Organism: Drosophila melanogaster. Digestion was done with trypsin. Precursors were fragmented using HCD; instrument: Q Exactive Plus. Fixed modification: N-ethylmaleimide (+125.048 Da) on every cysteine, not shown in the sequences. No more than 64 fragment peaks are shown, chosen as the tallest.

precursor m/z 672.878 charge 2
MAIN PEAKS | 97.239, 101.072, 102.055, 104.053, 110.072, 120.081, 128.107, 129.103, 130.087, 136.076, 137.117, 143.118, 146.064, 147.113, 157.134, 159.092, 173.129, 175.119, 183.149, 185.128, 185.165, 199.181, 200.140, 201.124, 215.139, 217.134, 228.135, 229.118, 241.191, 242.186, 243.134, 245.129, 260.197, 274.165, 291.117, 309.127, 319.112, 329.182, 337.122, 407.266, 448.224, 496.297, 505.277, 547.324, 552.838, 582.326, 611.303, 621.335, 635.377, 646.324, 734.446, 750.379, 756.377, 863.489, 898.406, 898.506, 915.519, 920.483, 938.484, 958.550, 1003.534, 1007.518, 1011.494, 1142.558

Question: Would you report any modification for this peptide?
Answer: Yes, it carries cyclisation to pyroglutamate on the N-terminus.

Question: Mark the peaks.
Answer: imm Q = 101.072; imm E = 102.055; imm F = 120.081; y1-H2O = 129.103; y1-NH3 = 130.087; y1 = 147.113; y2-H2O = 242.186; y2 = 260.197; y3 = 407.266; y8++ = 496.297; y9++ = 552.838; b5 = 611.303; y5 = 635.377; y6 = 734.446; y7 = 863.489; b8 = 938.484

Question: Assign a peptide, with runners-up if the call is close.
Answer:
1. [Gln->pyro-Glu]-QELKEVVEFLK [99%]

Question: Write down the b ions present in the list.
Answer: b5 and b8.